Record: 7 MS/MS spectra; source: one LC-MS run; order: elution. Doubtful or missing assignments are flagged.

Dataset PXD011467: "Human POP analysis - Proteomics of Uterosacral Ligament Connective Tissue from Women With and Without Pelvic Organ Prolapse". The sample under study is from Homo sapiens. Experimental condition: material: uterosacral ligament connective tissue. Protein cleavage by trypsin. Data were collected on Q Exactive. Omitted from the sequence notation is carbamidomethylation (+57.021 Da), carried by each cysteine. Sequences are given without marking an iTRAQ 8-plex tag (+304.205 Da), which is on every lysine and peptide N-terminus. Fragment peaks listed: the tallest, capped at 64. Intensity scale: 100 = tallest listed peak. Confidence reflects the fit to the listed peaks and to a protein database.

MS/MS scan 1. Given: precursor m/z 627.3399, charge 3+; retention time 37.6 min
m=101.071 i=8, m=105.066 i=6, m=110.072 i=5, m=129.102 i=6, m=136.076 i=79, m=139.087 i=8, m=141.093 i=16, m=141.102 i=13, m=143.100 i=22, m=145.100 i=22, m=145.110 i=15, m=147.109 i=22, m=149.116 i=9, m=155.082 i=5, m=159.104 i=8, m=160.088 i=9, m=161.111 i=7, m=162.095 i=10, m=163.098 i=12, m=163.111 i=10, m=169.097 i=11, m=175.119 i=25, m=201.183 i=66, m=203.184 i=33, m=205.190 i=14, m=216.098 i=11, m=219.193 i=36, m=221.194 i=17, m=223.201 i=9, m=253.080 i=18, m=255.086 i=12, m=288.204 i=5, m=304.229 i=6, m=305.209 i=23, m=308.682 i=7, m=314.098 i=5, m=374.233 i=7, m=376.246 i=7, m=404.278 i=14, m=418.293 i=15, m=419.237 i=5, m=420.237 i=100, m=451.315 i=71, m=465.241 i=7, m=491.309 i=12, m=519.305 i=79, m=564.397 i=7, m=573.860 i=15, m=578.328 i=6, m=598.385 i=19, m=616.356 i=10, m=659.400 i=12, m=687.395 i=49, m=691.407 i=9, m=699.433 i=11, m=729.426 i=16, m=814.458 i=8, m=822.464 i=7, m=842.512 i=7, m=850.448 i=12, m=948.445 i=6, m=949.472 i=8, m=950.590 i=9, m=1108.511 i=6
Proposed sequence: DVPAYSQDTFK via the M+1 peak
Estimated probability: 99%
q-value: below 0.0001
Taxon: Homo sapiens
What each peak is: 420.237: b1; 136.076: Imm-Y; 519.305: b2; 451.315: y1; 687.395: b4; 305.209: cleaved tag; 598.385: y2; 491.309: a2; 850.448: b5; 659.400: a4; 699.433: y3; 616.356: b3; 814.458: y4; 101.071: Imm-Q; 822.464: a5

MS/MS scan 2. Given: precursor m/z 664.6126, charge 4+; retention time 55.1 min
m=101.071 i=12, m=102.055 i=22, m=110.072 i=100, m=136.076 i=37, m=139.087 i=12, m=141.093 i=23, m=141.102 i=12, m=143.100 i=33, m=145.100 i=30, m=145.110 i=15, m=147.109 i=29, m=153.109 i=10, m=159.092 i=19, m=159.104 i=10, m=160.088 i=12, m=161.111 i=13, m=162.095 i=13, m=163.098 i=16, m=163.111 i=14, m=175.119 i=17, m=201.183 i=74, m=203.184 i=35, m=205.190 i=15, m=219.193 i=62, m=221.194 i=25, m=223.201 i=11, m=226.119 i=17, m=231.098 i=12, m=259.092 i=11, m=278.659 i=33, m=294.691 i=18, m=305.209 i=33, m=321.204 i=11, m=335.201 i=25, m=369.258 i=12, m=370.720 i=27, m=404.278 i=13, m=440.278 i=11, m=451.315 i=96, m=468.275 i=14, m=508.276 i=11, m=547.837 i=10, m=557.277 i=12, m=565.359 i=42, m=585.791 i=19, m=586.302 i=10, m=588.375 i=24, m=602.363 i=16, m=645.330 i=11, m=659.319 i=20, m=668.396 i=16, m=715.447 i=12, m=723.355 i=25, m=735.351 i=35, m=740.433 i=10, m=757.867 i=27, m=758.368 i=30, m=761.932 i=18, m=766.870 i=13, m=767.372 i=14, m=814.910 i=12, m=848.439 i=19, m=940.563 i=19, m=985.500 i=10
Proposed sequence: SGGGGDIHQGFQSLLTEVNK via the M+3 peak
Estimated probability: 99%
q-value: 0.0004
Taxon: Homo sapiens
What each peak is: 110.072: Imm-H; 451.315: y1; 565.359: y2; 735.351: b6; 305.209: cleaved tag; 758.368: b13-NH3^2; 757.867: b13-H2O^2; 723.355: b12^2; 102.055: Imm-E; 659.319: b11^2; 585.791: b10^2; 848.439: b7; 761.932: y11-NH3^2; 668.396: y9^2; 767.372: b13^2 iso1; 766.870: b13^2; 814.910: b14-NH3^2; 101.071: Imm-Q; 557.277: b9^2; 985.500: b8

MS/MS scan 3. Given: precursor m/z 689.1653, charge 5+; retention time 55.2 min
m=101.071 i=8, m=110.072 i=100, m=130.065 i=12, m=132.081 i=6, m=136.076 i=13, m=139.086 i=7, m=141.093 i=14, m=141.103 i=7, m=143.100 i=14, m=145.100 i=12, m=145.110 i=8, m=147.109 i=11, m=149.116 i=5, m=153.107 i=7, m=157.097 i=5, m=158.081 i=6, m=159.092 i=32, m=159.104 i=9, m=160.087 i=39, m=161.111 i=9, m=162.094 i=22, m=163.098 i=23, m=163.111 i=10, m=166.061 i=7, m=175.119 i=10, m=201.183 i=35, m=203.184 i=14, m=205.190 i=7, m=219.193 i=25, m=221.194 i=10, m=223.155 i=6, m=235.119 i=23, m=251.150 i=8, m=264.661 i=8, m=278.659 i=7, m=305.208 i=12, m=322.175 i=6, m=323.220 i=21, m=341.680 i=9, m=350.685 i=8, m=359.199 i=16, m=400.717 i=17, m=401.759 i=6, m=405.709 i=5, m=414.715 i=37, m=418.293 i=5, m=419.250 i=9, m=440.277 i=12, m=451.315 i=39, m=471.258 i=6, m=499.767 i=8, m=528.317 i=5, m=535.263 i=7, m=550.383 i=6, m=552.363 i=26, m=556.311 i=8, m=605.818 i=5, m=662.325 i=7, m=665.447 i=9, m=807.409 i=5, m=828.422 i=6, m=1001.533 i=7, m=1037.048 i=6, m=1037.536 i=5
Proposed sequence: GGHSGQLGPSSVAPSFRPEDELEHLTK via the M+1 peak
Estimated probability: 99%
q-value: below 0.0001
Taxon: Homo sapiens
What each peak is: 110.072: Imm-H; 451.315: y1; 414.715: b6^2; 552.363: y2; 305.208: cleaved tag; 419.250: b2; 341.680: b5-H2O^2; 665.447: y3; 101.071: Imm-Q; 556.311: b3; 350.685: b5^2; 499.767: b8^2; 278.659: b3^2; 1001.533: y14^2; 828.422: b6; 471.258: b7^2; 322.175: b4^2; 401.759: y4^2; 1037.048: y15^2; 405.709: b6-H2O^2; 528.317: a3

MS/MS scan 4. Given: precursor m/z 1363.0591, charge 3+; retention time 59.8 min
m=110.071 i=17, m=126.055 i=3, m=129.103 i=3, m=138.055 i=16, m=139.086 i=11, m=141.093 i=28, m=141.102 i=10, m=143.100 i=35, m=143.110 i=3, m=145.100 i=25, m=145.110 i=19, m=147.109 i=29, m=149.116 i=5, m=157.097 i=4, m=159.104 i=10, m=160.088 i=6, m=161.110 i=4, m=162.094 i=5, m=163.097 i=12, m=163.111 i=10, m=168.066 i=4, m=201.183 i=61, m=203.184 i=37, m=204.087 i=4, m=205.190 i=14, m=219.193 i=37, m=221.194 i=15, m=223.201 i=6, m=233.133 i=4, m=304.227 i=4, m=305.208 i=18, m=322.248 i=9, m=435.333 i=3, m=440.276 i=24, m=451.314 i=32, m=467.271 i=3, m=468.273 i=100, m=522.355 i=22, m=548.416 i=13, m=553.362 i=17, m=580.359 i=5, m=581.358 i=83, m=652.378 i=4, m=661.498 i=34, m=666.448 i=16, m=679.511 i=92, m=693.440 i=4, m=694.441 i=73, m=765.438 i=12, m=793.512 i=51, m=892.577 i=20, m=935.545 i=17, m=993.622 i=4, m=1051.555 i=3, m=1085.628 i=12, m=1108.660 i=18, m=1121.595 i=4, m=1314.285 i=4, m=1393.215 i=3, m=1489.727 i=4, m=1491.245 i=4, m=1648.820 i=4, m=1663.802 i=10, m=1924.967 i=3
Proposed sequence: YLIVVTDGHPLEGYKEPCGGLEDAVNEAK via the M+1 peak
Estimated probability: 90%
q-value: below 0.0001
Taxon: Homo sapiens
What each peak is: 468.273: b1; 581.358: b2; 694.441: b3; 793.512: b4; 451.314: y1; 440.276: a1; 522.355: y2; 892.577: b5; 1108.660: b7; 553.362: a2; 110.071: Imm-H; 935.545: y6; 666.448: a3; 765.438: y4; 1663.802: y13; 993.622: b6

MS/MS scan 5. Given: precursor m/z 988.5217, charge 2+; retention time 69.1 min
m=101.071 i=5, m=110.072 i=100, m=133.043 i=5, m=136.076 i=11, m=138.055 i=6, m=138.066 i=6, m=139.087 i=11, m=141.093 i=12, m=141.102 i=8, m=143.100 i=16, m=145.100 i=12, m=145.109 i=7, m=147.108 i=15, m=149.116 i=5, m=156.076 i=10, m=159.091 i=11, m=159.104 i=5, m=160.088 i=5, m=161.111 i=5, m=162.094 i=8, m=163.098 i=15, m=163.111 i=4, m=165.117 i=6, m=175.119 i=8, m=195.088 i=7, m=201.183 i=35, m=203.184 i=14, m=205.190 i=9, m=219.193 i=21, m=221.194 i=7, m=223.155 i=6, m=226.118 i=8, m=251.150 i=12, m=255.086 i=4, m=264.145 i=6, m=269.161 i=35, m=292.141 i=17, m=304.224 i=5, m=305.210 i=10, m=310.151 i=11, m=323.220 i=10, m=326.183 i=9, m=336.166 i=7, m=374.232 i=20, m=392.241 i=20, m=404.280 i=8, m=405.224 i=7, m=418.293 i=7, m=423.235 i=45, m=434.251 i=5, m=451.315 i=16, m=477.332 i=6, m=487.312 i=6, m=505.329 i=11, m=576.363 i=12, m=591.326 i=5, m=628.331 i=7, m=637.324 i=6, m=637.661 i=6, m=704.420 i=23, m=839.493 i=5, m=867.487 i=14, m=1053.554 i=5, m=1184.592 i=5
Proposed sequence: SIAQYWLGCPAPGHL via the M+2 peak
Estimated probability: 99%
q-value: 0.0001
Taxon: Homo sapiens
What each peak is: 110.072: Imm-H; 423.235: y4; 269.161: y2; 704.420: b4; 392.241: b1; 292.141: int(PGH); 867.487: b5; 576.363: b3; 251.150: y2-H2O; 159.091: Imm-W; 136.076: Imm-Y; 505.329: b2; 305.210: cleaved tag; 326.183: y3; 226.118: int(APG); 195.088: int(GH); 405.224: y4-H2O; 487.312: b2-H2O; 477.332: a2; 1053.554: b6; 101.071: Imm-Q; 839.493: a5; 133.043: Imm-C(cam); 591.326: y6

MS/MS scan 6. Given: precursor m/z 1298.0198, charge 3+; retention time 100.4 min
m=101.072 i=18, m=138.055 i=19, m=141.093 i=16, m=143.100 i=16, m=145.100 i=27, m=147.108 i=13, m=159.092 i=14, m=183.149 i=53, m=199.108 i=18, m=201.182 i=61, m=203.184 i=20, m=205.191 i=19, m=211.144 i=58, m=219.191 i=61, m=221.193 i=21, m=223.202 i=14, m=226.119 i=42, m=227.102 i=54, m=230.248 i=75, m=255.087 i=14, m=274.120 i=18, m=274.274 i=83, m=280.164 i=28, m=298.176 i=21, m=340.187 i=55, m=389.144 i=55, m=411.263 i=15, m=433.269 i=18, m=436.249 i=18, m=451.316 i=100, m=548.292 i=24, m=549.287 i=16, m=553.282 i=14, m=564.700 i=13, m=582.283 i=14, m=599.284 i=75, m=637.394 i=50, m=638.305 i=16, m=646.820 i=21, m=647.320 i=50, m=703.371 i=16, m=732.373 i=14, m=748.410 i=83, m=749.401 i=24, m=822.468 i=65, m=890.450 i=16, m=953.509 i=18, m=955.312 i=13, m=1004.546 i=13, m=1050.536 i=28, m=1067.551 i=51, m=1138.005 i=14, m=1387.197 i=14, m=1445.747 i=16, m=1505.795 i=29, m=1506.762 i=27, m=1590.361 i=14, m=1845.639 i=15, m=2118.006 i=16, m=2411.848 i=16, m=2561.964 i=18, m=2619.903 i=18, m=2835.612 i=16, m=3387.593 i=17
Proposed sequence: QDSLSSQNQLGVLPLSWDIPELVNMGQWK via the M+1 peak
Estimated probability: 80%
What each peak is: 451.316: y1; 748.410: b4; 822.468: y4; 389.144: int(SWD); 1067.551: y6; 637.394: y2; 1505.795: y10; 280.164: int(PLS-H2O); 1050.536: b7; 548.292: b2; 298.176: int(PLS); 101.072: Imm-Q; 953.509: y5; 433.269: b1; 159.092: Imm-W

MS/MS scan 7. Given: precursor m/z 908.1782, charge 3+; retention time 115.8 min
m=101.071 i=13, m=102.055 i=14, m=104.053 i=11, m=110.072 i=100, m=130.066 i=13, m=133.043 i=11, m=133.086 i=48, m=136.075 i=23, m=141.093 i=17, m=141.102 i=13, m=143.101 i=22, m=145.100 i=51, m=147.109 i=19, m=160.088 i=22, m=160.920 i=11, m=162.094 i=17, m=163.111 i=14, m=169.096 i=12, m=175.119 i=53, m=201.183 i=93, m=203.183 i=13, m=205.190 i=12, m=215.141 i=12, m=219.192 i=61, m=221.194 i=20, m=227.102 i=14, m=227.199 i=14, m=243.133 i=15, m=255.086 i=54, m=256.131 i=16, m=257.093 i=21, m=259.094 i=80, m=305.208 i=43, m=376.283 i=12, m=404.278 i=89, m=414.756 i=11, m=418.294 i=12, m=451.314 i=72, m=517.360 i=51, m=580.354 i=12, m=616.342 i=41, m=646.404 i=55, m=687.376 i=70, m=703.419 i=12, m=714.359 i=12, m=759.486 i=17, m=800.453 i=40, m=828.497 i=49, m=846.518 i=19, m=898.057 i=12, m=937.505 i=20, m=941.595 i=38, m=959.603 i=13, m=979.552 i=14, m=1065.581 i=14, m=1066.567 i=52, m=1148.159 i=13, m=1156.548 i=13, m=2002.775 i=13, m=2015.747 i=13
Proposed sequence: VLELSIPASAEQIQHLAGAIAER via the M+2 peak
Estimated probability: 95%
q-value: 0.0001
Taxon: Homo sapiens
What each peak is: 110.072: Imm-H; 404.278: b1; 687.376: y7; 646.404: b3; 175.119: y1; 517.360: b2; 828.497: b5-H2O; 616.342: y6; 800.453: y8; 941.595: b6-H2O; 937.505: y9; 846.518: b5; 759.486: b4; 1065.581: y10; 102.055: Imm-E; 101.071: Imm-Q; 959.603: b6; 376.283: a1